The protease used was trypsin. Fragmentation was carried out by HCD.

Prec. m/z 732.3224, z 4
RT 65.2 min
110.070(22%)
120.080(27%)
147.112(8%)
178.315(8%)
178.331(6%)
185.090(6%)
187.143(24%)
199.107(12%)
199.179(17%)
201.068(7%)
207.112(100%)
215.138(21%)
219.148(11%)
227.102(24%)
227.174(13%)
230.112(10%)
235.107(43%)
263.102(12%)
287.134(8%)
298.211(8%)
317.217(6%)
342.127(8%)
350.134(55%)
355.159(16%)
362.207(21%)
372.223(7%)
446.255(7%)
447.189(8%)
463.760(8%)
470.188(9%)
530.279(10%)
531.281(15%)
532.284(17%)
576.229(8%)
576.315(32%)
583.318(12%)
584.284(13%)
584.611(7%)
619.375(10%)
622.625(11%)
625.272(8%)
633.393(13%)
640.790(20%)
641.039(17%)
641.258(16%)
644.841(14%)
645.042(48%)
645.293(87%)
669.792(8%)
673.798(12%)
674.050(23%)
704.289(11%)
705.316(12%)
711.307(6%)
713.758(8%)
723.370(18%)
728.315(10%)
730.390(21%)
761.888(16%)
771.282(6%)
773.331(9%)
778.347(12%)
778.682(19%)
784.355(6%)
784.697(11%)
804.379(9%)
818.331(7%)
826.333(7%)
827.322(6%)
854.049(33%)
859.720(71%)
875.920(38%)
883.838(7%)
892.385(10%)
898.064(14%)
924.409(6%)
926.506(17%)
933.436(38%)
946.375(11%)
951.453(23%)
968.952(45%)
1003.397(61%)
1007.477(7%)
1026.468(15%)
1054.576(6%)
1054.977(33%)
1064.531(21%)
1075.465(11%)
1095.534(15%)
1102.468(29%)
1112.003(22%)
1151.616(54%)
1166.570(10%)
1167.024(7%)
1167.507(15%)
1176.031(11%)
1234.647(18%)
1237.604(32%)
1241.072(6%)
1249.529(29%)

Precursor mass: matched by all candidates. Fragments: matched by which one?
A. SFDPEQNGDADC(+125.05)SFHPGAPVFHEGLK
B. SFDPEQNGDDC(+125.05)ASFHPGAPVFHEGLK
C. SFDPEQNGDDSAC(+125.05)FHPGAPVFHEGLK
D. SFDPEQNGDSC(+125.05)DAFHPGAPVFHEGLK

Option A.

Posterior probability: 99%
Annotation: 207.112 is a2; 645.293 is y23^4 isotope; 859.720 is y23^3; 350.134 is b3; 1151.616 is y11; 645.042 is y23^4; 968.952 is y17^2; 235.107 is b2; 875.920 is y15^2; 933.436 is y16^2; 1054.977 is y19^2; 576.315 is y11^2; 120.080 is immonium F; 227.102 is PE internal; 674.050 is y24^4 isotope; 110.070 is immonium H; 1112.003 is y20^2; 730.390 is y6; 926.506 is y8; 761.888 is y14^2; 355.159 is PEQ internal; 1167.507 is y21-NH3^2; 1026.468 is y18^2; 898.064 is y24^3; 644.841 is y12^2; 584.284 is y15^3; 263.102 is FD internal; 673.798 is y24^4; 583.318 is y5; 199.107 is PE-CO internal; 1176.031 is y21^2; 622.625 is y16^3; 704.289 is b6; 470.188 is DPEQ internal; 463.760 is y8^2; 342.127 is DPE internal; 147.112 is y1; 447.189 is b4; 576.229 is b5; 446.255 is y4; 818.331 is b7; 1167.024 is y21-H2O^2; 317.217 is y3; 784.355 is y21^3; 1054.576 is y10